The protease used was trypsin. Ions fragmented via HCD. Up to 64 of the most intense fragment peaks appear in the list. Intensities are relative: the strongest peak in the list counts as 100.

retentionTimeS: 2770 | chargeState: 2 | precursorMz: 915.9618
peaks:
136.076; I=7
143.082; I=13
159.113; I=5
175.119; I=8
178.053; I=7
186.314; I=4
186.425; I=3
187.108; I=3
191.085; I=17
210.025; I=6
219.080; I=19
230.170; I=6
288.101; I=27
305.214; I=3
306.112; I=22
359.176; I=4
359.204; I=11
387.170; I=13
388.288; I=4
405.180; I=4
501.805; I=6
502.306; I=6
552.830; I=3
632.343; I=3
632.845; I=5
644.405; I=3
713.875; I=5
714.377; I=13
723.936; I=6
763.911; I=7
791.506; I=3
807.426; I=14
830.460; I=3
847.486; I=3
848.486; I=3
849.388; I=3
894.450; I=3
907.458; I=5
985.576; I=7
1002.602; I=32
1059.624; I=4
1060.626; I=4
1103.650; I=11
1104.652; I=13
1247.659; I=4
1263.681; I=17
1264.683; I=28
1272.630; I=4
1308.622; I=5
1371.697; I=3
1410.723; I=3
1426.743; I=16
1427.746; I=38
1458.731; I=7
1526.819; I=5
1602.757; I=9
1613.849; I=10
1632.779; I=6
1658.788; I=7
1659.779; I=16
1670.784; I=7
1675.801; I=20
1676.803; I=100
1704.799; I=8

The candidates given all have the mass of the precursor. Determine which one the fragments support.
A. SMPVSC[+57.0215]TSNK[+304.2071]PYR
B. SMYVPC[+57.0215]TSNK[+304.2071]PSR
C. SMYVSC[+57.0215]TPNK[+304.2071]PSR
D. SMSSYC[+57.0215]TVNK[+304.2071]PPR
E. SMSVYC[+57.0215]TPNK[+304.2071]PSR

Best fit: E
The matched b and y ions number 2 for A, 4 for B, 9 for C, 3 for D and 13 for E.

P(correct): 99%
Peak assignments: 1002.602 [y6], 288.101 [b3-H2O], 306.112 [b3], 219.080 [b2], 1263.681 [y8], 191.085 [a2], 1426.743 [y9], 1104.652 [y7 iso1], 387.170 [b4-H2O], 359.204 [y3], 1103.650 [y7], 175.119 [y1], 136.076 [Y immonium], 985.576 [y6-NH3], 502.306 [y6(2+) iso1], 501.805 [y6(2+)], 713.875 [y9(2+)], 405.180 [b4], 305.214 [cleaved tag], 644.405 [int. PNK[+304.2071]], 791.506 [y4], 632.343 [y8(2+)]